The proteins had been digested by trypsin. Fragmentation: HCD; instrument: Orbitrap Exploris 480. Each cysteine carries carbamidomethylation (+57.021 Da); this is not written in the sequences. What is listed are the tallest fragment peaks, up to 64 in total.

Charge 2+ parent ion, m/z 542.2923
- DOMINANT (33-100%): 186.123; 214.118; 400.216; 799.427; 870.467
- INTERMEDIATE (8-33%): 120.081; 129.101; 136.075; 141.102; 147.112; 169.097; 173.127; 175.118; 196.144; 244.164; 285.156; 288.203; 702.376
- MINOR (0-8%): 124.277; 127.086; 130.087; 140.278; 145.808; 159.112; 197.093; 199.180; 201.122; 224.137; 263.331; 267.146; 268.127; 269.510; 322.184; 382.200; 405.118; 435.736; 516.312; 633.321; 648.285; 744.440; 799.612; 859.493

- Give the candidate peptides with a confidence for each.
  NVAPGEVEIR
Confidence: 0.99
Competing matches: none

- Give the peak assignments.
  y1 175.118, y2 288.203, y4 516.312, y6 702.376, y7 799.427, y7++ 400.216, y8 870.467, y8++ 435.736, b2 214.118, b3 285.156, b2-NH3 197.093, b3-H2O 267.146, b3-NH3 268.127, a2 186.123, internal AP-CO 141.102, internal AP 169.097

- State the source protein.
  Fibronectin type-III domain-containing protein (CELE_ZC374.2, Q23266), residues 506 to 515.

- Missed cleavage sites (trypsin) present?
  None present.

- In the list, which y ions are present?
  y1, y2, y4, y6, y7 and y8.

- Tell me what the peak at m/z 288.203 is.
  m/z: 288.203 | Ion: y2 | Description: the last 2 residues (IR), charge 1+